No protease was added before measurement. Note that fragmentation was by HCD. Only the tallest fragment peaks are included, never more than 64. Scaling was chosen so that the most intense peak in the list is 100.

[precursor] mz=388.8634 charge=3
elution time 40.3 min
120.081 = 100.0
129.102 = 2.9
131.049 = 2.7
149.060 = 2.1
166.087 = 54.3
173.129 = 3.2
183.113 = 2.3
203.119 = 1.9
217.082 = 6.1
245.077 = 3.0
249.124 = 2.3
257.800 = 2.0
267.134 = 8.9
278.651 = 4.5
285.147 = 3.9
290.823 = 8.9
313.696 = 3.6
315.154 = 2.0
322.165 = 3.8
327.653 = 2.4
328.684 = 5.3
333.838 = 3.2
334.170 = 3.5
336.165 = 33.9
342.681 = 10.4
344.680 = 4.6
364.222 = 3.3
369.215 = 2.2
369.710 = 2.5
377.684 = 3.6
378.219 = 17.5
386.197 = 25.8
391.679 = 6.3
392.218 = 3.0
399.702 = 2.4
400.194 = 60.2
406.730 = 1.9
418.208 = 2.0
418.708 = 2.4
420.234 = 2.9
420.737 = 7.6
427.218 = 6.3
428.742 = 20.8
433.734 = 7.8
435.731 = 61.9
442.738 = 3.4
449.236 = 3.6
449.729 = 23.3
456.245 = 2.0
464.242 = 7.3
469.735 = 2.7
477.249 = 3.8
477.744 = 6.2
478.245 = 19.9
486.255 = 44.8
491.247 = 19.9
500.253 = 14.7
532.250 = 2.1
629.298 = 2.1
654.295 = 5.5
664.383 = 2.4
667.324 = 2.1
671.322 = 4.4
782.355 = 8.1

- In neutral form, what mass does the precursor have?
  1163.568 Da; that is (m/z − 1.00728) times 3.

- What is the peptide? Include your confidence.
  DERNRQVTF, probability 0.99

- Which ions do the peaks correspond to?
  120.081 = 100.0 [imm(F)]
129.102 = 2.9 [?]
131.049 = 2.7 [?]
149.060 = 2.1 [?]
166.087 = 54.3 [y(1)]
173.129 = 3.2 [?]
183.113 = 2.3 [?]
203.119 = 1.9 [?]
217.082 = 6.1 [a(2)]
245.077 = 3.0 [b(2)]
249.124 = 2.3 [y(2)-H2O]
257.800 = 2.0 [?]
267.134 = 8.9 [y(2)]
278.651 = 4.5 [?]
285.147 = 3.9 [?]
290.823 = 8.9 [?]
313.696 = 3.6 [?]
315.154 = 2.0 [?]
322.165 = 3.8 [?]
327.653 = 2.4 [b(5)-NH3^2+]
328.684 = 5.3 [?]
333.838 = 3.2 [?]
334.170 = 3.5 [?]
336.165 = 33.9 [b(5)^2+]
342.681 = 10.4 [?]
344.680 = 4.6 [?]
364.222 = 3.3 [?]
369.215 = 2.2 [?]
369.710 = 2.5 [?]
377.684 = 3.6 [?]
378.219 = 17.5 [?]
386.197 = 25.8 [?]
391.679 = 6.3 [b(6)-NH3^2+]
392.218 = 3.0 [?]
399.702 = 2.4 [?]
400.194 = 60.2 [b(6)^2+]
406.730 = 1.9 [?]
418.208 = 2.0 [?]
418.708 = 2.4 [?]
420.234 = 2.9 [?]
420.737 = 7.6 [?]
427.218 = 6.3 [?]
428.742 = 20.8 [?]
433.734 = 7.8 [?]
435.731 = 61.9 [?]
442.738 = 3.4 [?]
449.236 = 3.6 [?]
449.729 = 23.3 [b(7)^2+]
456.245 = 2.0 [?]
464.242 = 7.3 [?]
469.735 = 2.7 [?]
477.249 = 3.8 [?]
477.744 = 6.2 [?]
478.245 = 19.9 [?]
486.255 = 44.8 [?]
491.247 = 19.9 [b(8)-H2O^2+]
500.253 = 14.7 [b(8)^2+]
532.250 = 2.1 [?]
629.298 = 2.1 [?]
654.295 = 5.5 [b(5)-NH3]
664.383 = 2.4 [?]
667.324 = 2.1 [?]
671.322 = 4.4 [b(5)]
782.355 = 8.1 [b(6)-NH3]

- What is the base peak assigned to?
  It is imm(F) at m/z 120.081: the immonium ion of phenylalanine.